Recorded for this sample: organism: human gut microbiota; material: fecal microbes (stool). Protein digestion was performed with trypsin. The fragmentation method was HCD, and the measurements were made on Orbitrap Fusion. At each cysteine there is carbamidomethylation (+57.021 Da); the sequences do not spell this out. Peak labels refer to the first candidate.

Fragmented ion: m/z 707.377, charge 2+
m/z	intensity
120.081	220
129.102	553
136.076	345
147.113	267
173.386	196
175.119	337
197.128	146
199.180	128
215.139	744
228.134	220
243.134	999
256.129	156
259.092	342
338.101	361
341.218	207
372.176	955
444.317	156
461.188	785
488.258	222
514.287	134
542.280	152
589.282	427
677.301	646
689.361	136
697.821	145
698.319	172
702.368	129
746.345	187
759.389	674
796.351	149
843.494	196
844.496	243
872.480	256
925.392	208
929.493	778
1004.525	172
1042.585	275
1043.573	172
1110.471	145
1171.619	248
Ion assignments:
a2: 215.14
int. GLG: 228.13
b2: 243.13
y2-H2O: 259.09
int. LGLG: 341.22
b3: 372.18
y4: 461.19
a5: 514.29
b5: 542.28
y5: 589.28
y6: 702.37
y7: 759.39
y9: 929.49
y10: 1042.59
y11: 1171.62
Assignment: LEELGLGLKPSEE (high, 99%)
Chemical formula: C62H104N14O23; Monoisotopic mass: 1412.7399 Da; Share of listed intensity explained: 54%; Bond coverage: 8 of 12; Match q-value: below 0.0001; Neutral mass: 1412.739 Da